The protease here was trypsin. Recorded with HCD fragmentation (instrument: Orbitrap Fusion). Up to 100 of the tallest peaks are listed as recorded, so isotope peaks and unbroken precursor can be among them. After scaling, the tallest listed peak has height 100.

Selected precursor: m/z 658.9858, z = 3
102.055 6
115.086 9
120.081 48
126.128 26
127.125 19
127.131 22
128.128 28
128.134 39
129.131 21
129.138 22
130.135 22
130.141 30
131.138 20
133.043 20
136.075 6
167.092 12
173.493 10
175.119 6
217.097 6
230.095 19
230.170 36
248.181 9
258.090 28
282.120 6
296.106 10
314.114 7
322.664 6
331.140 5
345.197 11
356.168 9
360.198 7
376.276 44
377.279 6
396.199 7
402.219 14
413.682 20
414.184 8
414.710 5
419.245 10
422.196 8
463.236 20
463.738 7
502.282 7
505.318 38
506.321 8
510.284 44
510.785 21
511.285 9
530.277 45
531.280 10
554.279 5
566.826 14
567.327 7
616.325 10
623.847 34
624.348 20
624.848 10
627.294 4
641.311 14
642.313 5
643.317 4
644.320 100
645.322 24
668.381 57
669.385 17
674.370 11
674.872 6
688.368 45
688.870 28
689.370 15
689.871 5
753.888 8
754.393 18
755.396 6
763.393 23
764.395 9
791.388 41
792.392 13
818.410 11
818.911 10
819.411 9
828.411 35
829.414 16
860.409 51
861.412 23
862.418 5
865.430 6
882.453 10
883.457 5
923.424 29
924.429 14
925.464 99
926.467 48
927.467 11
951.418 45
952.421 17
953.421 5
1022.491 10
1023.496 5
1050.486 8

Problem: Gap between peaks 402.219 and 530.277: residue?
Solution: The peaks are 128.058 apart, matching glutamine (Q) with residue mass 128.059.

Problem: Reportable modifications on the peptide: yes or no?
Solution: Yes, specifically a TMT 6/10/11-plex tag on the N-terminus, carbamidomethylation on C6, carbamidomethylation on C9 and a TMT 6/10/11-plex tag on K12.

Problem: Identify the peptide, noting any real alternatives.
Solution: [+229.1629]-DGQNFC[+57.0215]VPC[+57.0215]YEK[+229.1629]
Probability correct: 99%

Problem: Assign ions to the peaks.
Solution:
102.06  E immonium
120.08  F immonium
126.13  reporter
127.13  reporter
127.13  reporter
128.13  reporter
128.13  reporter
129.13  reporter
129.14  reporter
130.14  reporter
130.14  reporter
131.14  reporter
133.04  C(cam) immonium
136.08  Y immonium
230.10  internal PC[+57.0215]-CO
230.17  whole tag
258.09  internal PC[+57.0215]
345.20  b1
376.28  y1
377.28  y1 iso1
402.22  b2
414.71  y4²⁺
463.24  y5²⁺
463.74  y5²⁺ iso1
502.28  a3
505.32  y2
506.32  y2 iso1
530.28  b3
531.28  b3 iso1
616.33  a4
627.29  b4-NH3
644.32  b4
645.32  b4 iso1
668.38  y3
669.39  y3 iso1
763.39  a5
764.40  a5 iso1
791.39  b5
792.39  b5 iso1
828.41  y4
829.41  y4 iso1
923.42  a6
924.43  a6 iso1
925.46  y5
926.47  y5 iso1
927.47  y5 iso2
951.42  b6
952.42  b6 iso1
953.42  b6 iso2
1022.49  a7
1023.50  a7 iso1
1050.49  b7